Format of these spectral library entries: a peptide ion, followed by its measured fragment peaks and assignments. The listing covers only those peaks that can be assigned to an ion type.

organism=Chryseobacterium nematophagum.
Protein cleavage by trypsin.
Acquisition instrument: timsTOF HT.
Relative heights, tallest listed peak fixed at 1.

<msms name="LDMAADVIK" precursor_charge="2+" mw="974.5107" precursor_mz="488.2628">
<mz_values>359.265 431.202 474.292 545.330 616.367 747.412 862.435</mz_values>
<intensity_values>0.20 0.68 0.20 0.31 0.54 0.90 1.00</intensity_values>
<ann>"y3" "b4" "y4" "y5" "y6" "y7" "y8"</ann>
</msms>
Estimated probability: 99%

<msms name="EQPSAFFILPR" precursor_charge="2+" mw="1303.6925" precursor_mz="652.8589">
<mz_values>240.096 258.106 385.257 403.197 408.232 424.185 495.220 498.342 515.295 550.268 579.328 642.290 645.408 789.360 792.478 863.515 932.536 950.545 1029.597 1047.600</mz_values>
<intensity_values>0.02 0.03 0.11 0.02 0.02 0.02 0.05 0.11 0.01 0.04 0.01 0.04 0.21 0.02 0.26 0.24 0.01 0.16 0.02 1.00</intensity_values>
<ann>"b2-H2O" "b2" "y3" "int(PSAF)" "int(FFI)" "b4-H2O" "b5-H2O" "y4" "y9-H2O++" "int(PSAFF)" "y10-H2O++" "b6-H2O" "y5" "b7-H2O" "y6" "y7" "y8-H2O" "y8" "y9-H2O" "y9"</ann>
</msms>
Estimated probability: 99%